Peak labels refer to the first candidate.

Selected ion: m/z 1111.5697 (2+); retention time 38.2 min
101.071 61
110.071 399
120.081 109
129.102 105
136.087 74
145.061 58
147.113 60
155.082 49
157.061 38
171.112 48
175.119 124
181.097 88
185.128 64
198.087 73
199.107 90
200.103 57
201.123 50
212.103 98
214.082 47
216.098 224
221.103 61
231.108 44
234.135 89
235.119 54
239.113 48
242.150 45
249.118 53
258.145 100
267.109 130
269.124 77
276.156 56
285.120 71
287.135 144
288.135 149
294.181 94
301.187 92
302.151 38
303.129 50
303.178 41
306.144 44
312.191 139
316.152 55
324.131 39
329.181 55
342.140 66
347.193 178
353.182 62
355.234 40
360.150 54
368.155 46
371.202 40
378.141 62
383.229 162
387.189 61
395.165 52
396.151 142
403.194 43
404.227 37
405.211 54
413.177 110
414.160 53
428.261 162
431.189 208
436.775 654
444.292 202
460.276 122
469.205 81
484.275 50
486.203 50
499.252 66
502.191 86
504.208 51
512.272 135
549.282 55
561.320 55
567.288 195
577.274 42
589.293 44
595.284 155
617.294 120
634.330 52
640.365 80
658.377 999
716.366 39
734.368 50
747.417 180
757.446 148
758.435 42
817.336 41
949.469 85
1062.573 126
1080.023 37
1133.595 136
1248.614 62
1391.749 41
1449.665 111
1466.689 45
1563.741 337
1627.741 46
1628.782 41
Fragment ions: [(101.07, "Imm-Q"), (120.08, "Imm-F"), (129.10, "y_1-H2O"), (145.06, "b_2"), (147.11, "y_1"), (214.08, "b_3-H2O"), (242.15, "internal AIG"), (258.15, "y_2-H2O"), (269.12, "internal SQA-H2O"), (276.16, "y_2"), (285.12, "internal SSQ-H2O"), (287.14, "internal SQA"), (288.14, "internal GMV"), (294.18, "internal PTL-H2O"), (302.15, "internal IGM"), (303.13, "internal SSQ"), (306.14, "internal GTF"), (312.19, "internal PTL"), (316.15, "internal VTD"), (329.18, "y_3-H2O"), (342.14, "b_4-H2O"), (347.19, "y_3"), (360.15, "b_4"), (383.23, "internal PTLA"), (387.19, "internal TDIG"), (403.19, "a_5"), (405.21, "internal GTFV"), (413.18, "b_5-H2O"), (414.16, "b_5-NH3"), (431.19, "b_5"), (460.28, "y_4"), (512.27, "internal PTLAE"), (561.32, "y_5"), (640.37, "y_6-H2O"), (658.38, "y_6"), (757.45, "y_7"), (1062.57, "y_10"), (1391.75, "y_13")]
Leading candidate: GSSQAIGMVTDIGTFVPTLAEK
Confidence: near certain
PTMs: none; Formula: C97H160N24O33S; Monoisotopic mass: 2221.1300 Da; Precursor mass error: -2.3 ppm; Backbone bonds with an ion: 12 of 21; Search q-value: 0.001; Residues the ladder does not order: G1-S2, S3-Q4, I6-V9, T10-I12, G13-F15

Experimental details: Sample source (organism): Haloferax volcanii. Experimental condition: material: cytoplasmic extract, nickel affinity eluate; extract: His6-tag co-affinity isolation, tryptic digest. The digest was prepared with trypsin. The fragmentation method was HCD, and the measurements were made on LTQ Orbitrap Velos.